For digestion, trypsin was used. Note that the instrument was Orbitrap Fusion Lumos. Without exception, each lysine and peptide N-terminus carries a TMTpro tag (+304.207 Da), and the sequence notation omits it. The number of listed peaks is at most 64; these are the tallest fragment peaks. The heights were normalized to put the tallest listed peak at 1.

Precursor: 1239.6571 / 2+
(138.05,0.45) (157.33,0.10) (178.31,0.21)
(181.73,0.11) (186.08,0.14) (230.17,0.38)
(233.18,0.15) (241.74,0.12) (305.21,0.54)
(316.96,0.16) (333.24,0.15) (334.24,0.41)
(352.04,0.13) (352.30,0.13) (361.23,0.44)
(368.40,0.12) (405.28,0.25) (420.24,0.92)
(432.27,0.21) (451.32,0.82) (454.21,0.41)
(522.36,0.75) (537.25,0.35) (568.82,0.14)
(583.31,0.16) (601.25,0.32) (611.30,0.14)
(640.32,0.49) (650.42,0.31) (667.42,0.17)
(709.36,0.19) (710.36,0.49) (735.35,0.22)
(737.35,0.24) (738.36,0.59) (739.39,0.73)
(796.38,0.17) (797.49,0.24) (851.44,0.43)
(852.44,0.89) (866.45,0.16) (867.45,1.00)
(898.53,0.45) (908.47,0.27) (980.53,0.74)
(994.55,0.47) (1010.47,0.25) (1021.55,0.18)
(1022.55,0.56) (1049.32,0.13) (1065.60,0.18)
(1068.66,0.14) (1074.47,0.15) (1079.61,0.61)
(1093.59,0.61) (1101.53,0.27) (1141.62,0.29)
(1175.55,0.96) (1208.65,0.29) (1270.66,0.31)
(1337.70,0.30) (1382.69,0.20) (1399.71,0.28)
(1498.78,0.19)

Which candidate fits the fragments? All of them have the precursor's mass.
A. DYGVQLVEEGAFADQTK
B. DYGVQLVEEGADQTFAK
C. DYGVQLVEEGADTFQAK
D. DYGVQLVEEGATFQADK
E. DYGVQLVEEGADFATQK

Which one? C, DYGVQLVEEGADTFQAK. A count of matched b and y ions gives 14 for A, 16 for B, 18 for C, 14 for D and 15 for E.

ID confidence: almost certain
Fragment annotation: 305.21 -> intact tag | 420.24 -> b1 | 451.32 -> y1 | 522.36 -> y2 | 583.31 -> b2 | 640.32 -> b3 | 650.42 -> y3 | 739.39 -> b4 | 797.49 -> y4 | 867.45 -> b5 | 898.53 -> y5 | 980.53 -> b6 | 1079.61 -> b7 | 1141.62 -> y8 | 1208.65 -> b8 | 1270.66 -> y9 | 1337.70 -> b9 | 1382.69 -> y10-NH3 | 1399.71 -> y10 | 1498.78 -> y11